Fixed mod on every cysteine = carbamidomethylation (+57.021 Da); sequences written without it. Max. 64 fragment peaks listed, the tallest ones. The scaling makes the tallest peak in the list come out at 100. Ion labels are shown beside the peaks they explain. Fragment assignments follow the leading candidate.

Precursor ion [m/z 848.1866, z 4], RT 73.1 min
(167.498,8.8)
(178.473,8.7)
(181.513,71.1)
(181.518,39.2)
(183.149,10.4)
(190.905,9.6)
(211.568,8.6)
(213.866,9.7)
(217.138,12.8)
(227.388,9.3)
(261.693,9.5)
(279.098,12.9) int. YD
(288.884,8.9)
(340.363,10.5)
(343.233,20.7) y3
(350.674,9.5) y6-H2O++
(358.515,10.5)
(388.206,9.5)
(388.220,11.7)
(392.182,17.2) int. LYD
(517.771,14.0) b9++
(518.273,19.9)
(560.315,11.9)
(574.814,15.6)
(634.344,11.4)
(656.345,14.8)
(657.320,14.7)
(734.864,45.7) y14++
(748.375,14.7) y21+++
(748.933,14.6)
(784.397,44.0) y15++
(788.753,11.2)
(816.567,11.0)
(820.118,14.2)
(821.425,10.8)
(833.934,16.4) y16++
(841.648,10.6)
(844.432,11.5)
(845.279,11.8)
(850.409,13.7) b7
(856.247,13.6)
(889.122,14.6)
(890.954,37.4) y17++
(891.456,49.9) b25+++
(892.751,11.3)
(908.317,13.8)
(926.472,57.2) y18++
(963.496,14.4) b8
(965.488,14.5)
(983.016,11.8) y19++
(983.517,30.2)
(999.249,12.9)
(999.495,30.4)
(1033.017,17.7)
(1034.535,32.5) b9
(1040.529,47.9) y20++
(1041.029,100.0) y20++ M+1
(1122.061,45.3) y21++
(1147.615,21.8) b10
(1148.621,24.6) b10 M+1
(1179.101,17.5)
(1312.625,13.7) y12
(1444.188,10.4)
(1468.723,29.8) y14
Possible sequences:
1. MNKFVTELALYDIANVVGVAADLSHCNTPVK | 90%
Chemical formula: C150H241N39O46S2
Calculated monoisotopic mass: 3388.7159 Da
Share of listed intensity explained: 53%
Bonds covered: 14 of 30
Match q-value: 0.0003
Protein: malate dehydrogenase (MDH2, P93106)
Position in protein: 58-88
Protein's organism: Chlamydomonas reinhardtii
Measured neutral mass: 3388.717 Da
Order not fixed by the main ion series: M1-E7, G18-V19, A20-H25, C26-T28, P29-K31

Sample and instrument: Sampled organism(s): Chlamydomonas reinhardtii. Conditions of this sample: strain: CC-4422 (dhc1b-3, mt+); genotype: dhc1b-3 temperature-sensitive dynein-2 heavy chain mutant; material: cilia; treatment: 34 °C for 10 hours, in situ DSSO cross-linking; medium: Tris-acetate-phosphate (TAP); extract: DSSO cross-linked peptides, size exclusion chromatography fraction; fraction: SEC B2. Cleavage enzyme: trypsin. Instrument: Orbitrap Eclipse.